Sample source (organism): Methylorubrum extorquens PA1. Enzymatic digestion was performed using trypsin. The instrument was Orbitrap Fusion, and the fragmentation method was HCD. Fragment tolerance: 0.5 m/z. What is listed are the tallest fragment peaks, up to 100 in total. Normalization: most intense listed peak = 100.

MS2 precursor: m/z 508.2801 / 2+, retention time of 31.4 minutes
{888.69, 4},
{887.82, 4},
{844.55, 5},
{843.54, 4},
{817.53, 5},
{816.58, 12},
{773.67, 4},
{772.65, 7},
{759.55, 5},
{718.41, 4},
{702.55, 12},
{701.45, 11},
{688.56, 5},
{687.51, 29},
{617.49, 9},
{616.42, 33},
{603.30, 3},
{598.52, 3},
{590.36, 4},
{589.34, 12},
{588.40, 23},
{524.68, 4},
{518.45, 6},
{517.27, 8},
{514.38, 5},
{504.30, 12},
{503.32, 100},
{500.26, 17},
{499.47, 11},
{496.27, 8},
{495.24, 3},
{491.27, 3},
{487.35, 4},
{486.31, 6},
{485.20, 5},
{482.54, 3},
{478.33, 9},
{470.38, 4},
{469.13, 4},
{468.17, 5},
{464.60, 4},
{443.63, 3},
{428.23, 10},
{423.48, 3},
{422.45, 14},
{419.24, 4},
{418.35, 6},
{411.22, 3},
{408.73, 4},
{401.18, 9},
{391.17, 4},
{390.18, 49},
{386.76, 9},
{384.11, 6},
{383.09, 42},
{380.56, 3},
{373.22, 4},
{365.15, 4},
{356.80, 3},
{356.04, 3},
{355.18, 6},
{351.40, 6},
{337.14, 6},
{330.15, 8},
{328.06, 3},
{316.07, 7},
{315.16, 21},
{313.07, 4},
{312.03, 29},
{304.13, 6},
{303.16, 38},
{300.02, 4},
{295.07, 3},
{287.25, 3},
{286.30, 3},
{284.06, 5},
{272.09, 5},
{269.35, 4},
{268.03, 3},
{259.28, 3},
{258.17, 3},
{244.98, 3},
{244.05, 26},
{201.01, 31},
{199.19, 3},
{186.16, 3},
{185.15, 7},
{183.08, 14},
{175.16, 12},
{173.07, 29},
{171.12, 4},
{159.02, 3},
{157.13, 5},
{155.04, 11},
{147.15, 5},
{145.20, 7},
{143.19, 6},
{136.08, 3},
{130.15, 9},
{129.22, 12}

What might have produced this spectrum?
1) (+43.01)-EAALAVDKR | 90%

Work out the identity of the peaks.
y1-H2O (157.13); b1 (173.07); y1 (175.16); b2 (244.05); a3 (287.25); y2 (303.16); b3 (315.16); y7^2 (386.76); y3-NH3 (401.18); y3 (418.35); y8^2 (422.45); b4 (428.23); p-H2O^2 (499.47); y4 (517.27); y5 (588.40); y6 (701.45); y8 (843.54)